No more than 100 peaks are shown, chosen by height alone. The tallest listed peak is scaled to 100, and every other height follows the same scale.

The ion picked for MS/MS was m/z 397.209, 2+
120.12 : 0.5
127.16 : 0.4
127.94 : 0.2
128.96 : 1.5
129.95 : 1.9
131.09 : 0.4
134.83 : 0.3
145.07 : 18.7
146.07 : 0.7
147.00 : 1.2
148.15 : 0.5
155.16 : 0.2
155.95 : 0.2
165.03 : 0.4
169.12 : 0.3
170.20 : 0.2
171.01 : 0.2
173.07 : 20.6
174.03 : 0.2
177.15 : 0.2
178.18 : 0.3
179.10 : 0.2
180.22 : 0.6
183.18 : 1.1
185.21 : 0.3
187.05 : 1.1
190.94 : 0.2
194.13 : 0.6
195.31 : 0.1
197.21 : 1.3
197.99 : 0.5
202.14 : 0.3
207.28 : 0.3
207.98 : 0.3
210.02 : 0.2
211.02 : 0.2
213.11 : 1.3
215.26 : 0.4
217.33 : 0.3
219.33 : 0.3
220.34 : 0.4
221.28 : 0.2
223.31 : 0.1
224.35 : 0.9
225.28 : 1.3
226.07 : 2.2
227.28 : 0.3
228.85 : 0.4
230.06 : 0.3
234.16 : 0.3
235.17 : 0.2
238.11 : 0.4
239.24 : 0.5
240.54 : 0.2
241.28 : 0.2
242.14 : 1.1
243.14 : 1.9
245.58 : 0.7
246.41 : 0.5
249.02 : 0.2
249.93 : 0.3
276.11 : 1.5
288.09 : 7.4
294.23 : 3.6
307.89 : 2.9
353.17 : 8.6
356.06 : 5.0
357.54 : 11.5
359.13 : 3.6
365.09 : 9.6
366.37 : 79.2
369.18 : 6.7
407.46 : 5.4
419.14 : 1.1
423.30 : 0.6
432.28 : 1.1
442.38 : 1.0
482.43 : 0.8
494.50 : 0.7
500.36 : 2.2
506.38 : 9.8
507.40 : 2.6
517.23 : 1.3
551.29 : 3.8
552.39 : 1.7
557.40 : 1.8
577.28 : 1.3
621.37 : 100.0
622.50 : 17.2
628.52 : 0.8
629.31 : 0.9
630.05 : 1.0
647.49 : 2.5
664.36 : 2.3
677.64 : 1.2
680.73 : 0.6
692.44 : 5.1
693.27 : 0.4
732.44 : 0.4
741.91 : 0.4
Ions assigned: 294.23 (y2), 407.46 (y3), 506.38 (y4), 621.37 (y5), 692.44 (y6), 173.07 (b2), 288.09 (b3), 500.36 (b5), 647.49 (b6), 369.18 (b4-18), 145.07 (a2), 507.40 (y4 iso1), 622.50 (y5 iso1), 693.27 (y6 iso1)
ID: TADVLM(+15.99)K
How sure: 0.99
Calculated mass: 792.4051 Da
Intensity explained: 53%
Bond coverage: 6 of 6
From protein: Probable phosphate butyryltransferase (yqiS, P54530)
Residues: 87-93
Protein's organism: Bacillus subtilis

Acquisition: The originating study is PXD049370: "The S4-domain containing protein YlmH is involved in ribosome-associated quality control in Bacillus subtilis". The analysed material came from Bacillus subtilis subsp. subtilis str. 168. Sample details: strain: 168; material: cells; medium: LB; extract: anti-FLAG affinity pull-down, in-gel tryptic digest. Protein cleavage by trypsin. The mass spectrometer was Q Exactive Plus. Fragments were measured at unit resolution, so match them within 0.5 m/z.